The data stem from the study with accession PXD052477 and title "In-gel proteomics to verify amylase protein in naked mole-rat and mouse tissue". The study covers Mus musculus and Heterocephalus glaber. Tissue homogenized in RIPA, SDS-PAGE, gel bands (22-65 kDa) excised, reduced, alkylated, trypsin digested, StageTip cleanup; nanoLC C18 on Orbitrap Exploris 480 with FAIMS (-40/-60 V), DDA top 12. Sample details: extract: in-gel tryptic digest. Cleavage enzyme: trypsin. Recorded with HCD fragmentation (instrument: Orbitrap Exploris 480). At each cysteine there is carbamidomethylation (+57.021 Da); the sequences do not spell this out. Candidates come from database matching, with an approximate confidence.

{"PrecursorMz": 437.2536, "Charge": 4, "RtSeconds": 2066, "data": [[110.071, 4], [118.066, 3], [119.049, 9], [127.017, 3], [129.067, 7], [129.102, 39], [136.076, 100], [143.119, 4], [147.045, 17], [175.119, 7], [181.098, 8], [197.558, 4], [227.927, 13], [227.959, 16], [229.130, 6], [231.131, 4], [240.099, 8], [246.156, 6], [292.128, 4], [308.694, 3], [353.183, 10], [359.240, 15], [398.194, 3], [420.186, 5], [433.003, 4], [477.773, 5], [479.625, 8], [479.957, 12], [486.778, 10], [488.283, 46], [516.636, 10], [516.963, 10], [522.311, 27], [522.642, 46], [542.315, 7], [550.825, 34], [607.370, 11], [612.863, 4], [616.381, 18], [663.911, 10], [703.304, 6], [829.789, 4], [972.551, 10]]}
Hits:
#1 YQQLIKENLKEIAR (0.99)
Modifications: none | Molecular formula: C78H132N22O23 | Monoisotopic mass: 1744.9836 Da | Intensity explained: 52% | Bond coverage: 10 of 13 | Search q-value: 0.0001 | Precursor neutral mass: 1744.985 Da | Residues whose order the peaks leave open: Y1-Q2, E7-L9
Ions assigned: 175.119 y1, 246.156 y2, 359.240 y3, 488.283 y4, 616.381 y5, 308.694 y5(2+), 972.551 y8, 486.778 y8(2+), 550.825 y9(2+), 607.370 y10(2+), 663.911 y11(2+), 292.128 b2, 420.186 b3, 229.130 y2-NH3, 477.773 y8-H2O(2+), 542.315 y9-NH3(2+), 433.003 precursor-NH3(4+), 136.076 immonium Y